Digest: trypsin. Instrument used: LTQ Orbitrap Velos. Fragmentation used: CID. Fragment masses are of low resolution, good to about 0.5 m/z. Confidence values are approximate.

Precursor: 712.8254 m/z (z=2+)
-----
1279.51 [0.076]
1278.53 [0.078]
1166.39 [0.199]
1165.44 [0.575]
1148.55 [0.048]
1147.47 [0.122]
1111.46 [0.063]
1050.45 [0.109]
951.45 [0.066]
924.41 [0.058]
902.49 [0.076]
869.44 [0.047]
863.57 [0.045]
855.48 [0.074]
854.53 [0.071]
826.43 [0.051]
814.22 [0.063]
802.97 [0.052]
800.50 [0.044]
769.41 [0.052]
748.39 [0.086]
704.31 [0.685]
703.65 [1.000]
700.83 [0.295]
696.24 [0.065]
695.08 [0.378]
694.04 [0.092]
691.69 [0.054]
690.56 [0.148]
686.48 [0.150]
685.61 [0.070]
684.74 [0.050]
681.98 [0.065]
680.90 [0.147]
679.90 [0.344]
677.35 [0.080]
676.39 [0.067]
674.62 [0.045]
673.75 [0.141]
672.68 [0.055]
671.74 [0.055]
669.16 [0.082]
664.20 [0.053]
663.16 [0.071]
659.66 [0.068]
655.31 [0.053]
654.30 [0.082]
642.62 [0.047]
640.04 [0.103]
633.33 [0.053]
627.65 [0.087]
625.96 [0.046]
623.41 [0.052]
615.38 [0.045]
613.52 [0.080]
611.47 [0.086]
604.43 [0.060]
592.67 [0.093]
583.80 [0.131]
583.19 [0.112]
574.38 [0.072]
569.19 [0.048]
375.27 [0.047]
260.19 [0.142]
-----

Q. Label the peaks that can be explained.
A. 260.19 y2; 375.27 y3; 583.19 b10++; 611.47 y5; 640.04 b11++; 677.35 b6; 703.65 precursor-H2O++; 748.39 y6; 814.22 b7; 863.57 y7; 951.45 b8; 1050.45 b9; 1147.47 b10-H2O; 1165.44 b10; 1166.39 b10 M+1; 1278.53 b11; 1279.51 b11 M+1

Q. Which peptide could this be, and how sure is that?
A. [-17.0265]-QTSFDDHHVDIK (0.99)

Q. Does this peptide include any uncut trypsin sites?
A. Zero missed sites.

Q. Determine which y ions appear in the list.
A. y2, y3, y5, y6 and y7.